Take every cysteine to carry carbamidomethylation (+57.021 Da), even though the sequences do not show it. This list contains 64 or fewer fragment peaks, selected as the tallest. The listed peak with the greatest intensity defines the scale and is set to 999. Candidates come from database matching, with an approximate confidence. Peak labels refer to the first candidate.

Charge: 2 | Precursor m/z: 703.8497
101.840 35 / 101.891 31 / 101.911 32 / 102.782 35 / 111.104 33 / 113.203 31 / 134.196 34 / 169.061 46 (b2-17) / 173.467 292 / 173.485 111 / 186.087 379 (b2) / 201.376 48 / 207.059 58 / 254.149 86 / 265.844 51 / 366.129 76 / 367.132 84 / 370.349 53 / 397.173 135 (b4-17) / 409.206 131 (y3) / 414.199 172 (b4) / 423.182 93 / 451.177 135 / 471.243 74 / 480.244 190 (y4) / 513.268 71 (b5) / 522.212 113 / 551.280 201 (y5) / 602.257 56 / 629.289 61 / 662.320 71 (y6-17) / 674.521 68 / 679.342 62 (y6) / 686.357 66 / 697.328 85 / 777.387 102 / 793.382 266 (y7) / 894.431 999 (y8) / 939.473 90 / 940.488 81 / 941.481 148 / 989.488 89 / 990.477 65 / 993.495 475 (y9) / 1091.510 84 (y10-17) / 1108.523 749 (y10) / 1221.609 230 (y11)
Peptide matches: {"ANLDVTNQAAFDK": "99%"}
Modified residues: none
Formula: C60H95N17O22
Intensity explained: 64%
Observed mass: 1405.685 Da

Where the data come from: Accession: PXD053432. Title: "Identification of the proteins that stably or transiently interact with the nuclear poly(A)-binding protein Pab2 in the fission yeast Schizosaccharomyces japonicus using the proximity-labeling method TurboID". Taxon: Schizosaccharomyces japonicus. Digestion of the proteins employed trypsin. Acquired on Orbitrap Fusion with HCD.